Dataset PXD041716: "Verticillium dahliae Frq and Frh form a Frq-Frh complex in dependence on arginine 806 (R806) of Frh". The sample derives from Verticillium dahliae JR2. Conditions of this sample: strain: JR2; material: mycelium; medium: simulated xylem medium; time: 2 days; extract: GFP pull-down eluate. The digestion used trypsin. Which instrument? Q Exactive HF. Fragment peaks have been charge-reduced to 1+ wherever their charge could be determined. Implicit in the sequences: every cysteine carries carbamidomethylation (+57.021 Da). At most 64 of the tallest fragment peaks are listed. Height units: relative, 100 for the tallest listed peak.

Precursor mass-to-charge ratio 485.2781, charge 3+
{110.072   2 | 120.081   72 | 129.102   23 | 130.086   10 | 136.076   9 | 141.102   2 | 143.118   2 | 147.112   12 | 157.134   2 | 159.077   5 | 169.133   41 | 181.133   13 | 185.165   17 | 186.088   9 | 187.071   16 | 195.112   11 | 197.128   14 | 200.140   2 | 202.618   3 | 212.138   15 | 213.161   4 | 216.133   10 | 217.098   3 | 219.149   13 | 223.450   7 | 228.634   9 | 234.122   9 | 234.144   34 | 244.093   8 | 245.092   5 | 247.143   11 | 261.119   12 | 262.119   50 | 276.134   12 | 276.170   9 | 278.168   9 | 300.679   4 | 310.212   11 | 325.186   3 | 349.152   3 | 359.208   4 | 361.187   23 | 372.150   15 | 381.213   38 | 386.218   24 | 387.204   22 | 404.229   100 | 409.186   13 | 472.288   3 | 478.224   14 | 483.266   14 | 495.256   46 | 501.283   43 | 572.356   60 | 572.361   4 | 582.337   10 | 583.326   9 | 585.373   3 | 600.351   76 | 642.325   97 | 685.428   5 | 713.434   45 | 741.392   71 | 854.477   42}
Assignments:
m/z 120.081: imm(F)
m/z 129.102: y1-H2O
m/z 130.086: y1-NH3
m/z 147.112: y1
m/z 169.133: internal PV-CO
m/z 185.165: internal VI-CO
m/z 197.128: internal PV
m/z 202.618: b3++
m/z 213.161: internal VI
m/z 216.133: y2-H2O
m/z 219.149: internal VF-CO
m/z 234.122: internal FN-CO
m/z 234.144: y2
m/z 247.143: internal VF
m/z 262.119: internal FN
m/z 276.134: internal FQ
m/z 276.170: b2
m/z 300.679: b5++
m/z 310.212: internal PVI
m/z 325.186: internal QPV
m/z 349.152: internal NFS
m/z 361.187: internal VFN
m/z 381.213: y3
m/z 386.218: b3-H2O
m/z 387.204: b3-NH3
m/z 404.229: b3
m/z 409.186: internal FNF
m/z 478.224: y4-NH3
m/z 483.266: b4-H2O
m/z 495.256: y4
m/z 501.283: b4
m/z 572.356: a5
m/z 582.337: b5-H2O
m/z 583.326: b5-NH3
m/z 600.351: b5
m/z 642.325: y5
m/z 713.434: b6
m/z 741.392: y6
m/z 854.477: y7
Peptide call: KFQPVIVFNFSK (confidence 0.99)
Elemental formula: C72H108N16O16
Matched intensity: 86%
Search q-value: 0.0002